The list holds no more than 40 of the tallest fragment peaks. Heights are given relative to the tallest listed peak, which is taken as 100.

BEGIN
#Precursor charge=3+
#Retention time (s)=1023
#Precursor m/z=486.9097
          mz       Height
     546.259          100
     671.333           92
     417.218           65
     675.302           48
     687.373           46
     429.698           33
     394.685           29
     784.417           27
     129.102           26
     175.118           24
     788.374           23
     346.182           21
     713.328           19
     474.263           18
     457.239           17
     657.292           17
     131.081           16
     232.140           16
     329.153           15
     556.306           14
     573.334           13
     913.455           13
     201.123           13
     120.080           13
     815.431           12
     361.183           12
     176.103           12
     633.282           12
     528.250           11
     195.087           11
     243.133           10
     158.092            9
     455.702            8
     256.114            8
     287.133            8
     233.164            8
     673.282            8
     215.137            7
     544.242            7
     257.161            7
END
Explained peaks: 175.118 [y1+ +R]; 232.140 [y2+ +G]; 346.182 [y3+ +N]; 417.218 [y4+ +A]; 546.259 [y5+ +E]; 675.302 [y6+ +E]; 257.161 [b2+ +KQ]; 457.239 [b4+ +AE]; 556.306 [b5+ +V]; 671.333 [b6+ +D]; 784.417 [b7+ +L]; 913.455 [b8+ +E]; 158.092 [y1-NH3+]; 329.153 [y3-NH3+]; 528.250 [y5-H2O+]; 657.292 [y6-H2O+]; 120.080 [b2-H2O++]; 215.137 [internal-LE-CO]; 243.133 [internal-LE]
Ranking:
1) KQAEVDLEEANGR, probability 0.99
PTMs: none
Calculated mass: 1457.7110 Da
Mass error: -2.6 ppm
Intensity explained: 61%
Backbone bonds with an ion: 10 of 12
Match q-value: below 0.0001
From protein: Paramyosin (unc-15, P10567)
Species: Caenorhabditis elegans
Residues the ladder does not order: K1-Q2, A3-E4

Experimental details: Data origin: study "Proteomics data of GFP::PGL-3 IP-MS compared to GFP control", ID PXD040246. The sample was obtained from Caenorhabditis elegans. Experimental condition: material: embryos; treatment: heat stress (26 °C); extract: GFP-Trap immunoprecipitation. Protease: trypsin. Spectra were acquired by HCD fragmentation; the instrument was Orbitrap Exploris 480.